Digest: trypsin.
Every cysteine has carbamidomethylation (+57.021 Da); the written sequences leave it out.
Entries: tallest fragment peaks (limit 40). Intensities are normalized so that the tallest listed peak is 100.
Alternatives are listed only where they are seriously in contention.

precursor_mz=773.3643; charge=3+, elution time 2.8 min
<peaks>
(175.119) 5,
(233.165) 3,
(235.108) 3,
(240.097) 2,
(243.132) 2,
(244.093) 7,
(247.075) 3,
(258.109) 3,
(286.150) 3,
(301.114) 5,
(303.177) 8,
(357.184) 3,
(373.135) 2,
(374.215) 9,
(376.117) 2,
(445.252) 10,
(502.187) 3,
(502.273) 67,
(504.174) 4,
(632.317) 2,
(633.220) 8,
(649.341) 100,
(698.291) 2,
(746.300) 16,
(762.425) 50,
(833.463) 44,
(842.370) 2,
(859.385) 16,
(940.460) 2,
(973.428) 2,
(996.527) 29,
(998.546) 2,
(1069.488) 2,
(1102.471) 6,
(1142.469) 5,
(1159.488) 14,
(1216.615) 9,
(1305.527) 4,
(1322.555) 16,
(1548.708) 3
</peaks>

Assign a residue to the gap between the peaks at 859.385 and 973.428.
Gap of 114.043 observed, consistent with residue mass 114.043 for asparagine (N).

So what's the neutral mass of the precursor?
2317.071 Da [(m/z − 1.00728) × 3].

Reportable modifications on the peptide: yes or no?
Modifications to report: none.

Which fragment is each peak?
y1 +R (175.119), y3 +GA (303.177), y4 +A (374.215), y5 +A (445.252), y6 +G (502.273), y7 +F (649.341), y8 +I (762.425), y9 +A (833.463), y10 +Y (996.527), y12 +GY (1216.615), b2 +MD (247.075), b3 +E (376.117), b4 +Q (504.174), b5 +E (633.220), b6 +L (746.300), b7 +I (859.385), b8 +N (973.428), b9 +E (1102.471), b10 +G (1159.488), b11 +Y (1322.555), y3-NH3 (286.150), y4-NH3 (357.184), y7-NH3 (632.317), b10-NH3 (1142.469), b11-NH3 (1305.527), YA internal (235.108), EQ-H2O internal (240.097), EL internal (243.132), NE internal (244.093), EQ internal (258.109), NEG internal (301.114), DEQ internal (373.135)

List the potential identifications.
MDEQELINEGYYAIFGAAGAR, near certain

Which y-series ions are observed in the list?
y1, y3, y4, y5, y6, y7, y8, y9, y10 and y12.

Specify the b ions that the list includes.
b2, b3, b4, b5, b6, b7, b8, b9, b10 and b11.